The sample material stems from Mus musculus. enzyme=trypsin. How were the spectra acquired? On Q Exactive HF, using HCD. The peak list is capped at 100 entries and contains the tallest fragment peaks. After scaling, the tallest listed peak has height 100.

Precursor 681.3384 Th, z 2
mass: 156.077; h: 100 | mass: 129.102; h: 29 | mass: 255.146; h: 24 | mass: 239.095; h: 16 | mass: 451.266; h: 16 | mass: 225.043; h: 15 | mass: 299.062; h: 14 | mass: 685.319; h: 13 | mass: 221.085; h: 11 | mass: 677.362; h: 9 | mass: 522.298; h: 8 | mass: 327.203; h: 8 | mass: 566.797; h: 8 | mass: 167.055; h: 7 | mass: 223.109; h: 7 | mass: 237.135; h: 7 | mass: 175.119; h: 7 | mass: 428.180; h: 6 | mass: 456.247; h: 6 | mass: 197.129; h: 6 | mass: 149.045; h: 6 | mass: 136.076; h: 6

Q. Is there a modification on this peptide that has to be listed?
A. Nope.

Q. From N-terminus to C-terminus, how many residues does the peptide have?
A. A total of 13 residues.

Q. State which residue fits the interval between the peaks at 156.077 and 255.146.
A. The spacing comes out at 99.069. That corresponds to valine (V), residue mass 99.068.

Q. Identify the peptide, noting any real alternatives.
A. GGDPTKEPEPVVH, 0.99

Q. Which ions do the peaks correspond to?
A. 156.077 -> y1, 197.129 -> int. PV, 237.135 -> y2-H2O, 255.146 -> y2, 327.203 -> int. PTK, 428.180 -> b5, 451.266 -> y4, 456.247 -> int. PTKE, 677.362 -> y6, 685.319 -> b7